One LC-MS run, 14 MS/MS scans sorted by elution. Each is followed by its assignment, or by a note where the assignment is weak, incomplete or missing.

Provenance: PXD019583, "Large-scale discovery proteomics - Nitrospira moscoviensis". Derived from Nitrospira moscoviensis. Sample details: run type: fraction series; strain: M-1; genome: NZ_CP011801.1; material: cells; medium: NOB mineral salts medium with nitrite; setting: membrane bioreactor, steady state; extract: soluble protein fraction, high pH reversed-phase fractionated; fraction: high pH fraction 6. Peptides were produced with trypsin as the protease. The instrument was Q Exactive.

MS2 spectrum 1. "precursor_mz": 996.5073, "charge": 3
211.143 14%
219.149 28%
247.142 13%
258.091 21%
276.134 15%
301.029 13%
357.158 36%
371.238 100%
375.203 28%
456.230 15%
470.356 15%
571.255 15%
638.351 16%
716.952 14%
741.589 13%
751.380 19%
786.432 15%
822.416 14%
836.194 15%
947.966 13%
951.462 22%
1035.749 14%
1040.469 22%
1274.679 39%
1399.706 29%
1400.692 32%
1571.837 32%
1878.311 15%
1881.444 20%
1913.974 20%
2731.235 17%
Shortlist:
1. VFQPC(+57.02)VVDKPEDPVTPIIEAHAGDPVR isolated at M+2	probable, 90%
Assignments:
m/z 371.238: y3
m/z 1274.679: y12
m/z 357.158: int(PC(+57.02)V)
m/z 1571.837: y15
m/z 219.149: a2
m/z 375.203: b3
m/z 951.462: y9
m/z 258.091: int(PC(+57.02))
m/z 751.380: y7
m/z 571.255: int(PC(+57.02)VVD)
m/z 276.134: int(FQ)
m/z 786.432: y15++
m/z 822.416: y8
m/z 211.143: int(PI)
m/z 247.142: b2

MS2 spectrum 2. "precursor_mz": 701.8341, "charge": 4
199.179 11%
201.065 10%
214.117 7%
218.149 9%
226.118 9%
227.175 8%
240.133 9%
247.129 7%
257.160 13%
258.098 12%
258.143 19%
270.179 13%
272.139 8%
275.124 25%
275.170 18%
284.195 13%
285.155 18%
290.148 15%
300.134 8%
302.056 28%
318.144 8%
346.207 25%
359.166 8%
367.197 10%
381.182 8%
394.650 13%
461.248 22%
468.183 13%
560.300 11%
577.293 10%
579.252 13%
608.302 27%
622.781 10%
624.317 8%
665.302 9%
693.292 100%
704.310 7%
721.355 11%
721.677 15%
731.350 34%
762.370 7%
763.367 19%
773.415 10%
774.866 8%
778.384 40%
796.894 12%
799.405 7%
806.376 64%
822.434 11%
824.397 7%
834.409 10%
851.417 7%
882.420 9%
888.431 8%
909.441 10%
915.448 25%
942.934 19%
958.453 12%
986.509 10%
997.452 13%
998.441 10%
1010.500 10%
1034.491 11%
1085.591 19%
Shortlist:
1. SRDYGNLIDTFRPGHADYTYWQK isolated at M+1	secure, 99%
Assignments:
m/z 693.292: b6
m/z 806.376: b7
m/z 778.384: a7
m/z 461.248: y3
m/z 942.934: y15++
m/z 258.143: y2-NH3
m/z 285.155: int(GNL)
m/z 275.170: y2
m/z 579.252: b5
m/z 257.160: y2-H2O
m/z 958.453: b17++
m/z 796.894: b14++
m/z 1034.491: b9
m/z 665.302: a6
m/z 888.431: y6
m/z 359.166: b3
m/z 624.317: y4

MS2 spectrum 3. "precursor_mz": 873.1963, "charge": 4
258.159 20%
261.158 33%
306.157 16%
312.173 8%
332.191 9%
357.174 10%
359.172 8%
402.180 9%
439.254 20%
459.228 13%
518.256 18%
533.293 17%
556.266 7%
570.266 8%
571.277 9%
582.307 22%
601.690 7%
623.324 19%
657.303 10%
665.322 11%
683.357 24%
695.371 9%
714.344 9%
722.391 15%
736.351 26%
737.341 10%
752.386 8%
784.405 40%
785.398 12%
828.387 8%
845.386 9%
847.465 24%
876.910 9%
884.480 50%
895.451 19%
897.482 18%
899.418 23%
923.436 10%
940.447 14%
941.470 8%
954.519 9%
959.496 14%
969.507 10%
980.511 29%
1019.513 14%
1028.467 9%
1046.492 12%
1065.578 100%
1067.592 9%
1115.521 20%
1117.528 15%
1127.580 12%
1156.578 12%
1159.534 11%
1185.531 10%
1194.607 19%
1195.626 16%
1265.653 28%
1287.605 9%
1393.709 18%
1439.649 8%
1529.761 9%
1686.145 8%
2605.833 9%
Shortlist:
1. WVKPPTYSPAC(+57.02)LQPILDQQAEPALTTGAAAHR isolated at M+2	favoured, 80%
2. WVKPPTYSPAC(+57.02)LQ(+0.98)PILDQQAEPALTTGAAAHR isolated at M+1	outside chance, 5%
Either deamidation, or the instrument picked a heavier isotope.
Assignments (best match):
m/z 1065.578: y11
m/z 784.405: y8
m/z 980.511: y19++
m/z 1265.653: y13
m/z 683.357: y7
m/z 582.307: y6
m/z 258.159: a2
m/z 439.254: int(PILD)
m/z 1194.607: y12
m/z 897.482: y9
m/z 1393.709: y14
m/z 533.293: y11++
m/z 959.496: b8
m/z 1127.580: b10
m/z 357.174: int(LDQ)
m/z 1287.605: b11
m/z 695.371: int(PILDQQ)
m/z 402.180: int(C(+57.02)LQ)
m/z 312.173: y2
m/z 941.470: b8-H2O
m/z 752.386: y15-H2O++
m/z 570.266: int(PAC(+57.02)LQ)

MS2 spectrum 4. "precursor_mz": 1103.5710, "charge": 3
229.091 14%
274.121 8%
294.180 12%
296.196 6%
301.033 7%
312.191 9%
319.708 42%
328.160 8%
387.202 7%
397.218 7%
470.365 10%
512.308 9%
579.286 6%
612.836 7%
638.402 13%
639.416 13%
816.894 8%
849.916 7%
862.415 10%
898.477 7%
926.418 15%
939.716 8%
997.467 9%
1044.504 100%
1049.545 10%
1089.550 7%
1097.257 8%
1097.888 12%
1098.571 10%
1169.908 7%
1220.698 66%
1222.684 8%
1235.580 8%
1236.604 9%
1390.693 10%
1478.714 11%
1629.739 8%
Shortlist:
1. LSPTLIGRPIGDYRPLAEEMAESAPTQPAAR isolated at M+1	uncertain, 60%
Assignments:
m/z 1044.504: y19++
m/z 1220.698: b12
m/z 638.402: int(PTLIGR)
m/z 294.180: int(PTL-H2O)
m/z 1098.571: y11
m/z 512.308: b5
m/z 312.191: int(PTL)
m/z 1097.257: precursor-H2O+++
m/z 397.218: y4-NH3
m/z 898.477: y9

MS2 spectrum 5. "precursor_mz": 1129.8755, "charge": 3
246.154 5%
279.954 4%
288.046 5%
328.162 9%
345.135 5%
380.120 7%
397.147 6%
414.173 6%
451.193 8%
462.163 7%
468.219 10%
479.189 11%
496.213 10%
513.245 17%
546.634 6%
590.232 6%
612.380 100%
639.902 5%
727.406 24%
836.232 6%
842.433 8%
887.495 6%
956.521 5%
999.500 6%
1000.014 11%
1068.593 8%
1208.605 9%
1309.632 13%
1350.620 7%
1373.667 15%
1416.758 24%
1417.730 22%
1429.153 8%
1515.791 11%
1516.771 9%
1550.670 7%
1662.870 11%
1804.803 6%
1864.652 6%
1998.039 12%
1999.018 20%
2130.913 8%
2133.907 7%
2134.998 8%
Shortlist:
1. GQNNVQGASDSGC(+57.02)LPTHFVGYQ(+0.98)LLDDPVVAAR isolated at M+1	probable, 90%
Assignments:
m/z 612.380: y6
m/z 727.406: y7
m/z 1417.730: y13
m/z 1999.018: y18
m/z 513.245: b5
m/z 1373.667: y26++
m/z 1309.632: y24++
m/z 1000.014: y18++
m/z 496.213: b5-NH3
m/z 328.162: int(NNV)
m/z 1208.605: y22++
m/z 1516.771: y14
m/z 842.433: y8
m/z 1429.153: y27-NH3++
m/z 1068.593: y10
m/z 414.173: b4
m/z 397.147: b4-NH3
m/z 246.154: y2

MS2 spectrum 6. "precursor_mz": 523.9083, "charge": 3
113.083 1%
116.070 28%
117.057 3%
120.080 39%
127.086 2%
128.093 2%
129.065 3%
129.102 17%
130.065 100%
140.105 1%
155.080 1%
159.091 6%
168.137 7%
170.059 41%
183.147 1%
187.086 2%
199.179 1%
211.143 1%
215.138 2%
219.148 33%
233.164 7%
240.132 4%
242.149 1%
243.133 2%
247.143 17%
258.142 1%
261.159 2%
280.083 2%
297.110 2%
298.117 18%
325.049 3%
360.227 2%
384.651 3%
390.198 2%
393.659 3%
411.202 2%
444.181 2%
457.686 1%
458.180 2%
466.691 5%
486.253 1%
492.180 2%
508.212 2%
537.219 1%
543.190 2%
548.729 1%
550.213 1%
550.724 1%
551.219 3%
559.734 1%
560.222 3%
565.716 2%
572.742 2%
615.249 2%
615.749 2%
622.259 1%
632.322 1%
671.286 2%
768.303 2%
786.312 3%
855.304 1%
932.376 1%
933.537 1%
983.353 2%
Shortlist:
1. VFIEKDEWQLLP with an iron(III) ion in place of three protons (+52.911 Da) (unlocalised)	uncertain, 40%
Assignments:
m/z 120.080: Imm-F
m/z 219.148: a2
m/z 116.070: y1
m/z 247.143: b2
m/z 159.091: Imm-W
m/z 390.198: int(FIE)
m/z 671.286: b10++
m/z 360.227: b3
m/z 486.253: int(IEKD)
m/z 211.143: y2-H2O

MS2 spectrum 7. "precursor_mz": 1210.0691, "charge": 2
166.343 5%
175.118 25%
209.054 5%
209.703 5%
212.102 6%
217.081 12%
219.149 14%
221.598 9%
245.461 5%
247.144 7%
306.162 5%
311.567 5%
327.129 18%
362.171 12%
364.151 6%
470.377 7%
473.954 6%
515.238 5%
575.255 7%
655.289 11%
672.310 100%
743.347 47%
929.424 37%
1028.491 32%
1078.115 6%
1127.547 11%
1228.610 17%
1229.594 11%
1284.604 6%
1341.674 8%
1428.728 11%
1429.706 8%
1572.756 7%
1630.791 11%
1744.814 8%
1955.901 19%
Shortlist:
1. VFDTPNDGGSSLTVVWAPGPMDR isolated at M+1	secure, 99%
Assignments:
m/z 672.310: y6
m/z 743.347: y7
m/z 929.424: y8
m/z 1028.491: y9
m/z 175.118: y1
m/z 1955.901: y19
m/z 327.129: int(PND)
m/z 1228.610: y11
m/z 219.149: a2
m/z 217.081: int(DT)
m/z 362.171: b3
m/z 1127.547: y10
m/z 1428.728: y13
m/z 655.289: y6-NH3
m/z 1341.674: y12
m/z 1744.814: y17
m/z 247.144: b2
m/z 1572.756: y15
m/z 575.255: y5
m/z 364.151: int(FDT)
m/z 212.102: int(PN)

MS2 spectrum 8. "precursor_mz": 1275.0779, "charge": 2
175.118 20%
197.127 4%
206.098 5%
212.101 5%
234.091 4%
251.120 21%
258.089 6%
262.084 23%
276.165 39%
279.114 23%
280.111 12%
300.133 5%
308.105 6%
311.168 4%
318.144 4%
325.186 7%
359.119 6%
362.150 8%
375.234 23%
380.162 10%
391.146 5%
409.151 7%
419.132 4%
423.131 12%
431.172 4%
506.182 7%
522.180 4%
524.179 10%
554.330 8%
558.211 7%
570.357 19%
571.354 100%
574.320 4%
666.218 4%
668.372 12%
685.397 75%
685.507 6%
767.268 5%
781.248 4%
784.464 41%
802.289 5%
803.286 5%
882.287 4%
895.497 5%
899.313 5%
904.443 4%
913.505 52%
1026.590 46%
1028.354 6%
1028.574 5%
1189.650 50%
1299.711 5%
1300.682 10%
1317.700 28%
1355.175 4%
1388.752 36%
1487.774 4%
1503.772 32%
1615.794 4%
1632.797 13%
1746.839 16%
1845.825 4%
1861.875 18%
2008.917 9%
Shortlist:
1. MFTC(+57.02)FDNEDAQYLEVNPVVTR isolated at M+1	secure, 99%
Assignments:
m/z 571.354: y5
m/z 685.397: y6
m/z 913.505: y8
m/z 1189.650: y10
m/z 1026.590: y9
m/z 784.464: y7
m/z 276.165: y2
m/z 1388.752: y12
m/z 1503.772: y13
m/z 1317.700: y11
m/z 262.084: int(TC(+57.02))
m/z 375.234: y3
m/z 279.114: b2
m/z 251.120: a2
m/z 175.118: y1
m/z 1861.875: y16
m/z 423.131: int(C(+57.02)FD)
m/z 280.111: int(C(+57.02)F-CO)
m/z 668.372: y6-NH3
m/z 380.162: b3
m/z 524.179: int(TC(+57.02)FD)
m/z 1300.682: y11-NH3
m/z 554.330: y5-NH3
m/z 362.150: b3-H2O
m/z 506.182: int(FDNE)
m/z 409.151: int(FTC(+57.02))
m/z 1028.354: b8-NH3
m/z 308.105: int(C(+57.02)F)
m/z 359.119: int(DNE)
m/z 212.101: int(NP)
m/z 803.286: b6 isotope
m/z 802.289: b6
m/z 1299.711: y11-H2O
m/z 895.497: y8-H2O
m/z 311.168: int(VNP)
m/z 234.091: int(TC(+57.02)-CO)
m/z 1615.794: y14-NH3
m/z 522.180: b4-H2O
m/z 197.127: int(PV)

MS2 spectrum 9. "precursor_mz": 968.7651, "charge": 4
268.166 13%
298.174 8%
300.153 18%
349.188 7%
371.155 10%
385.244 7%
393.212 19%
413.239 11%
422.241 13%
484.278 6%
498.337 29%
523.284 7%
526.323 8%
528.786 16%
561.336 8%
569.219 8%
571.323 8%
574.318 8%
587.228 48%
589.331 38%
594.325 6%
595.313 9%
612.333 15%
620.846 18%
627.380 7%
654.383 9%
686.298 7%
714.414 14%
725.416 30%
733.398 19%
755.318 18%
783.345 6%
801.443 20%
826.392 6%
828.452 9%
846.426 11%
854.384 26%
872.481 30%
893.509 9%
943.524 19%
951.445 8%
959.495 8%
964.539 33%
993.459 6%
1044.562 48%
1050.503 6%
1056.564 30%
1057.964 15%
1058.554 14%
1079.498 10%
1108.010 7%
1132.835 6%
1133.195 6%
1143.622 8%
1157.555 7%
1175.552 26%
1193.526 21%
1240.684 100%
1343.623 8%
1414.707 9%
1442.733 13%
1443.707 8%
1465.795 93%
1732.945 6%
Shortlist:
1. LADLLQAPAAPPPTPVPASDTDPAVPQPVTAASSEPIIR isolated at M+1	probable, 90%
Assignments:
m/z 1240.684: y12
m/z 1465.795: y14
m/z 1044.562: y10
m/z 587.228: int(PASDTD)
m/z 589.331: int(PPPTPV)
m/z 964.539: b10
m/z 725.416: b7
m/z 872.481: y8
m/z 498.337: y4
m/z 801.443: y7
m/z 943.524: y9
m/z 393.212: int(PPPT)
m/z 733.398: y14++
m/z 300.153: b3
m/z 620.846: y12++
m/z 612.333: y12-NH3++
m/z 714.414: y6
m/z 422.241: int(VPQP)
m/z 268.166: int(VPA)
m/z 413.239: b4
m/z 371.155: int(PASD)
m/z 893.509: b9
m/z 654.383: b6
m/z 298.174: int(TPV)
m/z 526.323: b5
m/z 1143.622: y11
m/z 523.284: int(PQPVT)
m/z 627.380: y5
m/z 385.244: a4
m/z 1732.945: y17
m/z 594.325: int(PQPVTA)

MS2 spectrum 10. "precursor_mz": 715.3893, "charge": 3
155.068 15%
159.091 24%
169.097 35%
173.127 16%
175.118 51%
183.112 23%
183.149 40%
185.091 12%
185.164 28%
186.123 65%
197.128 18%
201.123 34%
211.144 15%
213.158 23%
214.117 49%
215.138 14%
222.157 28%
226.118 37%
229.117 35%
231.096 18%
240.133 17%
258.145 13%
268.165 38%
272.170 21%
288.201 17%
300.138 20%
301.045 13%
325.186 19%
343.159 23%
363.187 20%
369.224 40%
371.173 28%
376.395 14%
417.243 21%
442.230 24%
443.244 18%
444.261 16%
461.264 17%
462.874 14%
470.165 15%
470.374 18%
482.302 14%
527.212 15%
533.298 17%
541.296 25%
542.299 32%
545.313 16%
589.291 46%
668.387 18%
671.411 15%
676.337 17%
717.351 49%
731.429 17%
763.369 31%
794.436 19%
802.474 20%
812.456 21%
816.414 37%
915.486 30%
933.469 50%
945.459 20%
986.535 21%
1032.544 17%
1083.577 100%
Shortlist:
1. NVEVVLGTVM(+15.99)PAVVQGDELR isolated at M+3	probable, 90%
Assignments:
m/z 1083.577: y10
m/z 186.123: a2
m/z 175.118: y1
m/z 717.351: y6
m/z 214.117: b2
m/z 589.291: y5
m/z 268.165: int(PAV)
m/z 816.414: y7
m/z 542.299: y10++
m/z 915.486: y8
m/z 541.296: b5
m/z 442.230: b4
m/z 343.159: b3
m/z 417.243: y3
m/z 812.456: b8
m/z 986.535: y9
m/z 794.436: b8-H2O
m/z 288.201: y2
m/z 240.133: int(GTV-H2O)
m/z 258.145: int(GTV)

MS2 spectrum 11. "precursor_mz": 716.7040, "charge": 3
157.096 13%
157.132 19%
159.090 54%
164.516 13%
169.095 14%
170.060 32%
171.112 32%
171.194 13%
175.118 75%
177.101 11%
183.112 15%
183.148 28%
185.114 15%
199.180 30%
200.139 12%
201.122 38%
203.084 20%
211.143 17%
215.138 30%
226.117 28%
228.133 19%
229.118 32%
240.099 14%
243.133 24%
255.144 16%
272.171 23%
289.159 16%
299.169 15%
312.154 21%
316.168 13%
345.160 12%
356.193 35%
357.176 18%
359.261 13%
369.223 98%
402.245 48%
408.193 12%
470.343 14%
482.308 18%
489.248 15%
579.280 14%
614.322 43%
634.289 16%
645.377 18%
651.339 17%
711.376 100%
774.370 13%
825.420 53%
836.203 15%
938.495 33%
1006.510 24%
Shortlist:
1. MALEYGFGQVIINPPDIGGR isolated at M+1	probable, 90%
Assignments:
m/z 711.376: y7
m/z 175.118: y1
m/z 825.420: y8
m/z 402.245: y4
m/z 614.322: y6
m/z 356.193: y7++
m/z 938.495: y9
m/z 203.084: b2
m/z 228.133: int(IGG)
m/z 289.159: y3
m/z 316.168: b3

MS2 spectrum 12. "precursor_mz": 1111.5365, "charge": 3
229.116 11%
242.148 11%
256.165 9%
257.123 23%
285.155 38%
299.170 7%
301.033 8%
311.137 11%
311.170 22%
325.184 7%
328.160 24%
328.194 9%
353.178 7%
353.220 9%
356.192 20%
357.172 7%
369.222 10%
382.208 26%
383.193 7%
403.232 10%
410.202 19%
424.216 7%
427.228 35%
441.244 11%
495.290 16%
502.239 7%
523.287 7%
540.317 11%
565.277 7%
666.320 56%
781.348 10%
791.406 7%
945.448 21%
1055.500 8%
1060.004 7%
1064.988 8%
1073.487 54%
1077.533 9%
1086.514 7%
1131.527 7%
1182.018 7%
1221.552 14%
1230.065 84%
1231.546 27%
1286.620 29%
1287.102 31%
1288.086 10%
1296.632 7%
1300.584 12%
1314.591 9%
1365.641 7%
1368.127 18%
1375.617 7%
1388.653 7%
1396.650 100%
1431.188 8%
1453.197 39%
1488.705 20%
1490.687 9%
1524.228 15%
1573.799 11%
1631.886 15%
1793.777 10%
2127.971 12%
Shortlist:
1. VGQAAIGYIPTDQEWRFVNIYEDTATSMR isolated at M+1	probable, 90%
Assignments:
m/z 1396.650: y23++
m/z 1230.065: y20++
m/z 666.320: y6
m/z 1073.487: y17++
m/z 1453.197: y24++
m/z 285.155: b3
m/z 427.228: b5
m/z 1286.620: y21++
m/z 328.160: int(GQAA)
m/z 257.123: int(GQA)
m/z 356.192: b4
m/z 1488.705: y25++
m/z 410.202: b5-NH3
m/z 1368.127: y22++
m/z 1524.228: y26++
m/z 1221.552: y20-NH3++
m/z 1300.584: y11
m/z 2127.971: y17-H2O
m/z 540.317: b6
m/z 242.148: int(AIG)
m/z 781.348: y7
m/z 256.165: int(AAI)
m/z 328.194: a4
m/z 1064.988: y17-NH3++
m/z 523.287: b6-NH3
m/z 565.277: y5

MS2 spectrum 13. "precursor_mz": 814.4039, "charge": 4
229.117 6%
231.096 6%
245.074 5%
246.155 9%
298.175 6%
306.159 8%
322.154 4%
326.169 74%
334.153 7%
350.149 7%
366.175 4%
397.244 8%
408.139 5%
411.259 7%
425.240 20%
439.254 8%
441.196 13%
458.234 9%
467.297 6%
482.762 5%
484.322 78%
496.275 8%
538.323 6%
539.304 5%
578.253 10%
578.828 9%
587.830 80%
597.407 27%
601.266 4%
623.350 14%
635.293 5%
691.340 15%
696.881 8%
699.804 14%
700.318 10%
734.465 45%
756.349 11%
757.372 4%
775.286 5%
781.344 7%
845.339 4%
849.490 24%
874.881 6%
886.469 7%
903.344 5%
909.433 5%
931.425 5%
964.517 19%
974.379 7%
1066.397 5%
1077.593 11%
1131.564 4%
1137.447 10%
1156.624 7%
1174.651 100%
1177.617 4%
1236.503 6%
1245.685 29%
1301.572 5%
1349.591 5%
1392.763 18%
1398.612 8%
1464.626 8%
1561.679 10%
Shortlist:
1. IPDLVAYQHTEDEYWFAPLDDHLPLVR isolated at M+2	secure, 99%
Assignments:
m/z 1174.651: y10
m/z 587.830: y10++
m/z 484.322: y4
m/z 326.169: b3
m/z 734.465: y6
m/z 1245.685: y11
m/z 597.407: y5
m/z 849.490: y7
m/z 425.240: int(PDLV)
m/z 964.517: y8
m/z 1392.763: y12
m/z 691.340: int(PLDDHL)
m/z 623.350: y11++
m/z 441.196: int(PLDD)
m/z 756.349: b13++
m/z 1077.593: y9
m/z 578.253: int(PLDDH)
m/z 578.828: y10-H2O++
m/z 439.254: b4
m/z 696.881: y12++
m/z 306.159: int(WF-CO)
m/z 496.275: int(PDLVA)
m/z 334.153: int(WF)
m/z 411.259: a4
m/z 350.149: int(YW)
m/z 229.117: int(DL)
m/z 538.323: b5
m/z 467.297: y4-NH3
m/z 231.096: int(TE)
m/z 298.175: a3
m/z 482.762: y8++
m/z 539.304: y9++
m/z 245.074: int(ED)
m/z 408.139: int(DEY)
m/z 322.154: int(YW-CO)
m/z 366.175: int(DHL)

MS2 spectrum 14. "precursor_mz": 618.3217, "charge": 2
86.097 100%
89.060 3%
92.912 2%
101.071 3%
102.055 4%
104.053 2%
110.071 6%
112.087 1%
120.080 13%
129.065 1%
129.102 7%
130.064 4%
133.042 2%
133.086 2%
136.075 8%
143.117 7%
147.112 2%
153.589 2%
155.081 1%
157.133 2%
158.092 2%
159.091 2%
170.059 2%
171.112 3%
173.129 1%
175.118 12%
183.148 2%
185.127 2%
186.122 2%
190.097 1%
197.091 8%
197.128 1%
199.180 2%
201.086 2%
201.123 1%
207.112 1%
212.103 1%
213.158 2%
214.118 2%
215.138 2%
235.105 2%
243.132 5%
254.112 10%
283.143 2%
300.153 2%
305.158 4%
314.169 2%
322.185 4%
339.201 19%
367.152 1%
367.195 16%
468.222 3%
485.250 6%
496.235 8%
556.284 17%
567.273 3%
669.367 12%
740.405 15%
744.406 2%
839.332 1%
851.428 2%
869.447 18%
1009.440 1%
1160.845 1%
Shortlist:
1. VN(-17.03)GIEAIAYFR	favoured, 70%
Assignments:
m/z 86.097: Imm-L/I
m/z 339.201: a4
m/z 869.447: y7
m/z 556.284: y4
m/z 367.195: b4
m/z 740.405: y6
m/z 120.080: Imm-F
m/z 175.118: y1
m/z 669.367: y5
m/z 254.112: b3
m/z 197.091: b2
m/z 136.075: Imm-Y
m/z 496.235: b5
m/z 143.117: int(GI-CO)
m/z 485.250: y3
m/z 243.132: int(IE)
m/z 305.158: y2-NH3
m/z 322.185: y2
m/z 102.055: Imm-E
m/z 171.112: int(GI)
m/z 468.222: y3-NH3
m/z 567.273: b6
m/z 201.086: int(EA)
m/z 314.169: int(IEA)
m/z 851.428: y7-H2O
m/z 185.127: int(AI)
m/z 215.138: int(IE-CO)
m/z 158.092: y1-NH3
m/z 157.133: int(AI-CO)
m/z 300.153: int(GIE)
m/z 235.105: int(AY)
m/z 207.112: int(AY-CO)
m/z 112.087: Imm-R-NH3